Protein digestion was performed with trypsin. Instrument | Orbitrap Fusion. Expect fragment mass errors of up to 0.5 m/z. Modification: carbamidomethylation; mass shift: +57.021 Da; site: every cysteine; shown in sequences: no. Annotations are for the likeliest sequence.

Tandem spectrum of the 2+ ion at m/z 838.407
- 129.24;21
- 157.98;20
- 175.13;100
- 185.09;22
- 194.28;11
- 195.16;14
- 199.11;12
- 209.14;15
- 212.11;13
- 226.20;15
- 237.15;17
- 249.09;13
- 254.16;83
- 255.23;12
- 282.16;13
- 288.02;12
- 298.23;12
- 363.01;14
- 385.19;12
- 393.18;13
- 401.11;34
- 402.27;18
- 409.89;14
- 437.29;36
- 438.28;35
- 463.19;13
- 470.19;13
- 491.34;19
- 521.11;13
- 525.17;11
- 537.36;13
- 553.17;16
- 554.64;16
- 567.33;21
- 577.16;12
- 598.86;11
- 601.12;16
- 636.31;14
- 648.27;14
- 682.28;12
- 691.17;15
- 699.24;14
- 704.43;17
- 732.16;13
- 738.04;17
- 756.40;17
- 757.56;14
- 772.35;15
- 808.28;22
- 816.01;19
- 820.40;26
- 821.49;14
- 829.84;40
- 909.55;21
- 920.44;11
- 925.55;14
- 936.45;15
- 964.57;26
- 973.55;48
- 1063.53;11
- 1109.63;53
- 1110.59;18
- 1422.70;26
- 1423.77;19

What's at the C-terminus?
R = arginine.

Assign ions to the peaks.
- y1, 175.13
- a2, 226.20
- b2-NH3, 237.15
- b2, 254.16
- y3, 437.29
- y7++, 463.19
- b5, 567.33
- a6, 636.31
- precursor-H2O++, 829.84
- y7, 925.55
- y9, 1109.63
- y12, 1422.70
- y12 13C, 1423.77

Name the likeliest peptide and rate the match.
PRPSEPSPYVEFDR
ID confidence: 99%

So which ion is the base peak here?
m/z 175.13 represents y1, namely the last residue (R), charge 1+.

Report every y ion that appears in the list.
y1, y3, y7, y9 and y12.

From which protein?
Pantothenate kinase (coaA, A0R2V9), residues 2 to 15.